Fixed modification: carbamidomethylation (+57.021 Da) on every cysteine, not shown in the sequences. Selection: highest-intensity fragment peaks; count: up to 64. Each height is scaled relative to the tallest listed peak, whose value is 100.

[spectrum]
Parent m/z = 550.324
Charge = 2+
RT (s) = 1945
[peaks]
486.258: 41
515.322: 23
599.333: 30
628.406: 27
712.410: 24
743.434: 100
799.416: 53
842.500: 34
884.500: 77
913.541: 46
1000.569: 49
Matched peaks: 515.322 (y5) | 628.406 (y6) | 743.434 (y7) | 842.500 (y8) | 913.541 (y9) | 1000.569 (y10)
Plausible peptides:
* VSAVDLSLAPK (0.99)
Modifications: none
Backbone bonds with an ion: 6 of 10
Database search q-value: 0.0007
Observed mass: 1098.633 Da

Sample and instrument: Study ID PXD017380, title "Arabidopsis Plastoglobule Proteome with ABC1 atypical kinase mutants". The sample derives from Arabidopsis thaliana. Experimental condition: strain: Col-0; time: 2.5 weeks growth; medium: soil, 16 hour photoperiod. The proteins had been digested by trypsin. The measurements were made on Q Exactive.